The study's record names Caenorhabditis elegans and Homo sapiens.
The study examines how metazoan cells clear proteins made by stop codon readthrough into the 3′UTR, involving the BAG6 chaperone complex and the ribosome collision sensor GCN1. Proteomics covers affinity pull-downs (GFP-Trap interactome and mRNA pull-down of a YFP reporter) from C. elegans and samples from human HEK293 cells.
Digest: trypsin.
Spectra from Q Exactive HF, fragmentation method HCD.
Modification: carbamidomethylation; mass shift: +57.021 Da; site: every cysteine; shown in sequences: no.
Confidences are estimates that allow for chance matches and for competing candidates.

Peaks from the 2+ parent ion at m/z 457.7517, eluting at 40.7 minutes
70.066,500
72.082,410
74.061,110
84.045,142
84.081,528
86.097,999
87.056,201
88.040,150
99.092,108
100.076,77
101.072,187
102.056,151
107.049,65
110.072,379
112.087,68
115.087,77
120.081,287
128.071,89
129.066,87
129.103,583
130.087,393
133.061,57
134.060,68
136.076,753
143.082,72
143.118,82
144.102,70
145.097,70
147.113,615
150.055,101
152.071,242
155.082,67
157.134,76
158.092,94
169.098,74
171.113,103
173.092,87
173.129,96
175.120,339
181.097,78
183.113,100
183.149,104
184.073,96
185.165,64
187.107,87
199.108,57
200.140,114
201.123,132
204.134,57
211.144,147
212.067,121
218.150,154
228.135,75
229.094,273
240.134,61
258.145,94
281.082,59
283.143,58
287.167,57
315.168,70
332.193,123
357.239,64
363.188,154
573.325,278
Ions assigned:
* 147.113 = y1+
* 363.188 = y3+
* 573.325 = y5+
* 287.167 = y5++
* 229.094 = b2+
* 129.103 = y1-H2O+
* 130.087 = y1-NH3+
* 258.145 = y2-H2O+
* 212.067 = b2-NH3+
* 87.056 = a1+
* 70.066 = immonium P
* 84.045 = immonium E-H2O
* 84.081 = immonium K-NH3
* 86.097 = immonium L/I
* 102.056 = immonium E
ID: NNIPLSEK
Estimated probability: 0.95
Monoisotopic mass: 913.4869 Da
Precursor error: +2.1 ppm
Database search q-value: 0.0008
Species: Caenorhabditis elegans
Observed mass: 913.489 Da